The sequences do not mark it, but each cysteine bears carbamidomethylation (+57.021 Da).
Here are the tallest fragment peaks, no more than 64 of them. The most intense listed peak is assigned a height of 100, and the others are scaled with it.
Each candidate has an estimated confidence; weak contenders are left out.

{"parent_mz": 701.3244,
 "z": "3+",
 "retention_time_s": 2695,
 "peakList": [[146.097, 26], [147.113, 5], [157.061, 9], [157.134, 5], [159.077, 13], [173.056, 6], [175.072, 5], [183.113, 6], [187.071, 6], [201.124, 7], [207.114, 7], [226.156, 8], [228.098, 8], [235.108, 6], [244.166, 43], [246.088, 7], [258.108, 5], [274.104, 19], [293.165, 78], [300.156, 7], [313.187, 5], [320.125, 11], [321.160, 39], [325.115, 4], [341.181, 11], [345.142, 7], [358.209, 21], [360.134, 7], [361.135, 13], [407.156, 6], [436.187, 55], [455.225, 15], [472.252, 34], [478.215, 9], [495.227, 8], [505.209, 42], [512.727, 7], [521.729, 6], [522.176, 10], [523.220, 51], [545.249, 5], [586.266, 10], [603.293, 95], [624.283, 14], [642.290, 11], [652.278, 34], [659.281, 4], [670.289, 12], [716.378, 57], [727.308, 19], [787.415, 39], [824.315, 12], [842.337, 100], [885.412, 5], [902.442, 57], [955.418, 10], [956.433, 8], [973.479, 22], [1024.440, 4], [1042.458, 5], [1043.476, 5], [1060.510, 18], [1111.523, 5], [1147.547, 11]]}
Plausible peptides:
  [Delta:H(2)C(2)]-FFDSFGDLSSADAIMNNPK (confidence 0.90)
Modified residues: an acetaldehyde adduct on the N-terminus | Intensity explained: 91% | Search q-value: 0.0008 | Measured neutral mass: 2100.951 Da
Peak annotations: 146.097 a1 | 147.113 y1 | 157.061 internal SS-H2O | 159.077 internal SA | 173.056 internal GD | 175.072 internal SS | 183.113 internal LS-H2O | 187.071 internal AD | 201.124 internal LS | 207.114 internal SF-CO | 226.156 y2-H2O | 235.108 internal SF | 244.166 y2 | 258.108 internal ADA | 274.104 internal SAD | 293.165 a2 | 300.156 internal DAI | 320.125 internal FGD | 321.160 b2 | 341.181 y3-NH3 | 345.142 internal SADA | 358.209 y3 | 360.134 internal MNN | 361.135 internal SSAD | 407.156 internal DSFG | 436.187 b3 | 455.225 y4-NH3 | 472.252 y4 | 495.227 a4 | 505.209 b4-H2O | 523.220 b4 | 586.266 y5-NH3 | 603.293 y5 | 642.290 a5 | 652.278 b5-H2O | 670.289 b5 | 716.378 y6 | 727.308 b6 | 787.415 y7 | 842.337 b7 | 885.412 y8-NH3 | 902.442 y8 | 955.418 b8 | 973.479 y9 | 1024.440 b9-H2O | 1042.458 b9 | 1043.476 y10-NH3 | 1060.510 y10 | 1147.547 y11

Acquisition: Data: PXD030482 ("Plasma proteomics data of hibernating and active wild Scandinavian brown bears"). The sample comes from Ursus arctos arctos. Sample details: material: blood plasma (EDTA); extract: 50K MWCO filter permeate. Proteolysis: trypsin. Data were collected with HCD fragmentation on Q Exactive HF.